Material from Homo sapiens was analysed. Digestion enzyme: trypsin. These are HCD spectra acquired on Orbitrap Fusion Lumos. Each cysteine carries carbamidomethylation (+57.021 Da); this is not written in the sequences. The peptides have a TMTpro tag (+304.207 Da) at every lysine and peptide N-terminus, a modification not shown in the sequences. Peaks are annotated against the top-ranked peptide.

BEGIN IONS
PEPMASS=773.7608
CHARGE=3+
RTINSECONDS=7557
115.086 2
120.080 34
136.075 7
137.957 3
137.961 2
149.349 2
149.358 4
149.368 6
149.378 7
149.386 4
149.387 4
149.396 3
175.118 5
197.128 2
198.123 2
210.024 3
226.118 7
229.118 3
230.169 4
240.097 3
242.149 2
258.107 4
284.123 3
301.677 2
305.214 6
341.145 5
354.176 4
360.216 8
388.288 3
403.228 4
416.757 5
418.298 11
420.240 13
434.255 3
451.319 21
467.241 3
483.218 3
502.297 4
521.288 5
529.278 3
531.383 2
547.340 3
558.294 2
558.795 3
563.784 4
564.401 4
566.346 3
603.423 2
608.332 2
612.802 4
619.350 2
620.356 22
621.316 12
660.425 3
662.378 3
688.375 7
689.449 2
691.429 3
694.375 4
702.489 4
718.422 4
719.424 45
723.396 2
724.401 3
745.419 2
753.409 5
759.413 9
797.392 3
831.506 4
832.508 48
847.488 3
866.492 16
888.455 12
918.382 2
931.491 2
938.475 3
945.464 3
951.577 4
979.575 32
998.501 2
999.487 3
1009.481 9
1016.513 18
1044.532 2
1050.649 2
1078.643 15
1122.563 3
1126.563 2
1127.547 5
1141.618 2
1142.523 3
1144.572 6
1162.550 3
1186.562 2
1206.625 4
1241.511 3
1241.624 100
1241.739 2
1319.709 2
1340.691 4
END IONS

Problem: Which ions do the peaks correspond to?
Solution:
m/z 120.080: F immonium
m/z 175.118: y(1)
m/z 197.128: internal VP
m/z 198.123: internal PQ-CO
m/z 226.118: internal PQ
m/z 229.118: internal VE
m/z 240.097: internal QE-H2O
m/z 258.107: internal QE
m/z 305.214: tag ion
m/z 354.176: internal PQQ
m/z 403.228: y(3)
m/z 420.240: b(1)
m/z 483.218: internal PQQE
m/z 502.297: y(4)
m/z 521.288: b(2)
m/z 563.784: y(9)-H2O++
m/z 612.802: y(10)-NH3++
m/z 620.356: b(3)
m/z 621.316: y(10)++
m/z 688.375: y(5)
m/z 691.429: a(4)
m/z 719.424: b(4)
m/z 759.413: y(6)
m/z 832.508: b(5)
m/z 888.455: y(7)
m/z 951.577: a(6)
m/z 979.575: b(6)
m/z 998.501: y(8)-H2O
m/z 999.487: y(8)-NH3
m/z 1016.513: y(8)
m/z 1050.649: a(7)
m/z 1078.643: b(7)
m/z 1126.563: y(9)-H2O
m/z 1127.547: y(9)-NH3
m/z 1144.572: y(9)
m/z 1241.624: y(10)
m/z 1340.691: y(11)

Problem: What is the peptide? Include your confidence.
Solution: N(deam)TVVLFVPQQEAWVVER [99%]

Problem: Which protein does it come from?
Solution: Stomatin-like protein 2, mitochondrial (STOML2, Q9UJZ1), residues 35 to 51.

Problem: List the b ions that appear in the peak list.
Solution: b1, b2, b3, b4, b5, b6 and b7.